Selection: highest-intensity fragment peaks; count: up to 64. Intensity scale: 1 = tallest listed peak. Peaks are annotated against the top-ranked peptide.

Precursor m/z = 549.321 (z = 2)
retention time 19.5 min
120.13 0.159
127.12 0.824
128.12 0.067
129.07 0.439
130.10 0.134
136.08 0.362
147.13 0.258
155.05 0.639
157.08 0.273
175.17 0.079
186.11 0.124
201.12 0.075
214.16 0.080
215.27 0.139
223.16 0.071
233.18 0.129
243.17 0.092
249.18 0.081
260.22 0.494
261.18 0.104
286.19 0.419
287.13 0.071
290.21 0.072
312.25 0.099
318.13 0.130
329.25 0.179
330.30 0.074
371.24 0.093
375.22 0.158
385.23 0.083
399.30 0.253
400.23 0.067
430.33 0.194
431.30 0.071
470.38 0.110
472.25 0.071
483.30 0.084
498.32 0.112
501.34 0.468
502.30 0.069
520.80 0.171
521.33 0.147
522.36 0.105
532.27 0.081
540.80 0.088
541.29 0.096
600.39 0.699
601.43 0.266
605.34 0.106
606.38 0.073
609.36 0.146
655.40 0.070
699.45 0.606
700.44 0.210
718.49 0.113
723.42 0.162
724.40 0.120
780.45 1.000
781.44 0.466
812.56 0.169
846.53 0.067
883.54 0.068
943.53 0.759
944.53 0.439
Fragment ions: y(1) 175.17 | y(3) 329.25 | y(4) 430.33 | y(5) 501.34 | y(6) 600.39 | y(7) 699.45 | y(8) 812.56 | y(10)++ 520.80 | b(2) 157.08 | b(3) 286.19 | b(4) 399.30 | b(5) 498.32 | y(2)-H2O 214.16 | y(3)-NH3 312.25 | y(5)-H2O 483.30 | a(2) 129.07 | a(4) 371.24 | a(5) 470.38 | b(4) iso1 400.23 | y(4) iso1 431.30 | y(5) iso1 502.30 | y(6) iso1 601.43 | y(7) iso1 700.44
Matches:
* GVEIVVATPGR	99%
Modified residues: none; Theoretical neutral mass: 1096.6241 Da; Bond coverage: 9 of 10; Measured neutral mass: 1096.627 Da; Order taken from the database: P9-G10

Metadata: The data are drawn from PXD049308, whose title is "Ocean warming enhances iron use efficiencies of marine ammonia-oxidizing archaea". The sample derives from Nitrosopumilus maritimus SCM1. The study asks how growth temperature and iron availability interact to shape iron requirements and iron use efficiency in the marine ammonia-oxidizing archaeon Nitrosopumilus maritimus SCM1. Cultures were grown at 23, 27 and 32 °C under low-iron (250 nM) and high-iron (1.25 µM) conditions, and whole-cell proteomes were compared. Experimental condition: strain: SCM1; material: whole cells; medium: trace metal clean medium with 1 mM ammonia. Enzyme: trypsin. Analysis was carried out on Orbitrap Fusion. Fragments were measured at unit resolution, so match them within 0.5 m/z.